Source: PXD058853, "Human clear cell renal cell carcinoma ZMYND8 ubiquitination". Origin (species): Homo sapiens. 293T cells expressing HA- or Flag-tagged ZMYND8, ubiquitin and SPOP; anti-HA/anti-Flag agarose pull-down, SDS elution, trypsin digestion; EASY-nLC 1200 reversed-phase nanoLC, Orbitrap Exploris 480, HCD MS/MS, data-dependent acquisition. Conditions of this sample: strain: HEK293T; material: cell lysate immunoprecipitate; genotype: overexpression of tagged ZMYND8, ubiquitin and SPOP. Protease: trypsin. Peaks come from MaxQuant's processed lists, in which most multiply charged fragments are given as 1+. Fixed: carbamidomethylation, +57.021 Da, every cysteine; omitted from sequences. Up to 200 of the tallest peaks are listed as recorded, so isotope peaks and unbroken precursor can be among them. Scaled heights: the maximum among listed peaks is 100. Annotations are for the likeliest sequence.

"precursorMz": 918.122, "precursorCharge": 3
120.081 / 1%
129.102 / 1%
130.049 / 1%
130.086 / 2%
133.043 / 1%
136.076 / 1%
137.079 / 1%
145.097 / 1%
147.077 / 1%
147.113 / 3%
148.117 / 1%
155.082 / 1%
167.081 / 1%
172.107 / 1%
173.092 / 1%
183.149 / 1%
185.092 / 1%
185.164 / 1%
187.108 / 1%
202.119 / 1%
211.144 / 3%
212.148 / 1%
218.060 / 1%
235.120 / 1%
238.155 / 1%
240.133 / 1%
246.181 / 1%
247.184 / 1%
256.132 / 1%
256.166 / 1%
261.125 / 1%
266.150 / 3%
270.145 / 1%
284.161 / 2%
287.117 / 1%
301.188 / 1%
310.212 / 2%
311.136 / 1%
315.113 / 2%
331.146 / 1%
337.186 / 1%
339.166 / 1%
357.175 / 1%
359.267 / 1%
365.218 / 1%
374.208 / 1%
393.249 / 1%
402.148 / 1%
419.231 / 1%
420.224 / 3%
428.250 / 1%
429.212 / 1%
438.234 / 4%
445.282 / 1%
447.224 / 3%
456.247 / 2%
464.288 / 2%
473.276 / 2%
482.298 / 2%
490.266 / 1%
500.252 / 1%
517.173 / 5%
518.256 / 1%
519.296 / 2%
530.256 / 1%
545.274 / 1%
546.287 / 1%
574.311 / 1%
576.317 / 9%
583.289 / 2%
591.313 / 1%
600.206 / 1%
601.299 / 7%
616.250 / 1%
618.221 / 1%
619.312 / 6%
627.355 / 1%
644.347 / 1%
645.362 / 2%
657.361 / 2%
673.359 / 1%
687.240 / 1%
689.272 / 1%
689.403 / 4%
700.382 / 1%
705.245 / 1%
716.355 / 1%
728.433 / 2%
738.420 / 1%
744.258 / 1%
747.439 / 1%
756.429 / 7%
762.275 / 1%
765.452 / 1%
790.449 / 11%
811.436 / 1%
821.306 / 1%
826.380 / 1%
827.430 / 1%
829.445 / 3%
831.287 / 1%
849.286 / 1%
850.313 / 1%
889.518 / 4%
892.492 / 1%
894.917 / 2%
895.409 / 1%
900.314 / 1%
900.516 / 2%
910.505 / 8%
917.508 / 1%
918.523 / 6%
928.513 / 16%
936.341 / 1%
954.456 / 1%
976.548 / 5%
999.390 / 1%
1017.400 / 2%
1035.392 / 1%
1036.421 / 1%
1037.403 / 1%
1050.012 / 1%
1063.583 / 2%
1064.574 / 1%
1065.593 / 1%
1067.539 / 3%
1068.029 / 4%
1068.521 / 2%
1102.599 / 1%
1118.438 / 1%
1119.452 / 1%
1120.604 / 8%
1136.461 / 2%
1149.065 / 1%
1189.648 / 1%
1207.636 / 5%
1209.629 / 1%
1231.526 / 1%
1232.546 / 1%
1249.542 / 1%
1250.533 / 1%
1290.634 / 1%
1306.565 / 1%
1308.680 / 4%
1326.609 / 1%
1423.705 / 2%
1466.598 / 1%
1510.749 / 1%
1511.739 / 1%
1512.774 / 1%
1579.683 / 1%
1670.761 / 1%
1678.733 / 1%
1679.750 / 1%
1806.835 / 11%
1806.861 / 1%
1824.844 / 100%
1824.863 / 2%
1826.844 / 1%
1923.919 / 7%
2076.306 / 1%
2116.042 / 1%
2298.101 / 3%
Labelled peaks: y1 +K = 147.113; y2 +V = 246.181; y3 +L = 359.267; y4 +C = 519.296; y5 +G = 576.317; y6 +L = 689.403; y7 +T = 790.449; y8 +V = 889.518; y9 +S = 976.548; y10 +S = 1063.583; y11 +G = 1120.604; y12 +S = 1207.636; y13 +T = 1308.680; y14 +D = 1423.705; y15 +S = 1510.749; y16 +C = 1670.761; y18 +PG = 1824.844; y19 +V = 1923.919; y21 2+ +PL = 1067.539; y22 2+ +Y = 1149.065; y25 2+ +PSV = 1290.634; b2 +TA = 173.092; b3 +P = 270.145; b4 +S = 357.175; b5 +V = 456.247; b6 +Y = 619.312; b7 +P = 716.355; b8 +L = 829.445; b9 +V = 928.513; y1-H2O = 129.102; y1-NH3 = 130.086; y11-H2O = 1102.599; y18-H2O = 1806.835; y21-H2O = 2116.042; b2-H2O = 155.082; b4-H2O = 339.166; b5-H2O = 438.234; b6-H2O = 601.299; b8-H2O = 811.436; b9-H2O = 910.505; a2 = 145.097; a5 = 428.250; a6 = 591.313; a9 = 900.516; int PS-H2O = 167.081; int PL-CO = 183.149; int PS = 185.092; int SV = 187.108; int PL = 211.144; int GC = 218.060; int APS = 256.132; int YP = 261.125; int PSV-H2O = 266.150; int PSV = 284.161; int PLV = 310.212; int PGC = 315.113; int LGC = 331.146; int YPL = 374.208; int PSVY = 447.224; int PLVPG = 464.288; int VYPL = 473.276; int PGCSD = 517.173; int PGCSDT = 618.221; int PSVYPL = 657.361; immonium C(cam) = 133.043; immonium Y = 136.076; immonium Y 13C = 137.079; y1 13C = 148.117; int PL 13C = 212.148; y2 13C = 247.184
Candidate sequences:
1. TAPSVYPLVPGCSDTSGSSVTLGCLVK | near certain
Modifications: only the fixed ones
Formula: C118H194N30O41S2
Monoisotopic mass: 2751.3459 Da
Bond coverage: 24 of 26
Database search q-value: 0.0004
Neutral mass: 2751.344 Da
Termini: one end was not made by the enzyme
Order not shown by the fragments: T1-A2, P10-G11